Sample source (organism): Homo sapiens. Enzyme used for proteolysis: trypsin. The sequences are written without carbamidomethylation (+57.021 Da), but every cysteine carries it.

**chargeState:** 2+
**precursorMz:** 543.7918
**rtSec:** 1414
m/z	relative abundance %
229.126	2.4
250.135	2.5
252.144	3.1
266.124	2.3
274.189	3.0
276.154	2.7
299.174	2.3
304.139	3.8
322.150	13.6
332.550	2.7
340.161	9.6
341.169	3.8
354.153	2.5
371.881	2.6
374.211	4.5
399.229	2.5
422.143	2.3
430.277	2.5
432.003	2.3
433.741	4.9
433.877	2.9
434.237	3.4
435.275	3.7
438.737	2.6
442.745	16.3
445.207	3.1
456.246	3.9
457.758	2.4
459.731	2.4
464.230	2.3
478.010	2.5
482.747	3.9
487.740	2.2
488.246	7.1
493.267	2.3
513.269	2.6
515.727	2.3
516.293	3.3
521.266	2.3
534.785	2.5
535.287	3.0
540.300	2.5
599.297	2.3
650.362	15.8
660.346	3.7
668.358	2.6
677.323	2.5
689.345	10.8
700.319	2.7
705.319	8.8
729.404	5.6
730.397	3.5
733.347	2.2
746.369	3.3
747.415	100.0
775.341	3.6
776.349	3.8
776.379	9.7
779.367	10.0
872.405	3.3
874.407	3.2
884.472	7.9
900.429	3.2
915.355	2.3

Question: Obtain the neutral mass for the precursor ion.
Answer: The expression (m/z − 1.00728) × 2 evaluates to 1085.569 Da.

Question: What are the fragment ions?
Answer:
  435.28 y_3 +FLR
  650.36 y_5 +SQ
  747.42 y_6 +P
  374.21 y_6++
  884.47 y_7 +H
  442.75 y_7++
  493.27 y_8++ +T
  340.16 b_3 +TTH
  729.40 y_6-H2O
  730.40 y_6-NH3
  433.74 y_7-H2O++
  322.15 b_3-H2O
  534.79 precursor-H2O++
  535.29 precursor-H2O++ 13C

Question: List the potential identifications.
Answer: TTHPSQFLR - 99%

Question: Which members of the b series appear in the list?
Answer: b3.

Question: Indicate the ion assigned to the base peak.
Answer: That peak, m/z 747.415, is y_6: the last 6 residues (PSQFLR), charge 1+.

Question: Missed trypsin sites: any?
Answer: No site was missed.

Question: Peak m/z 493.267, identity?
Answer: mz=493.267; ion=y_8++; description=the last 8 residues (THPSQFLR), charge 2+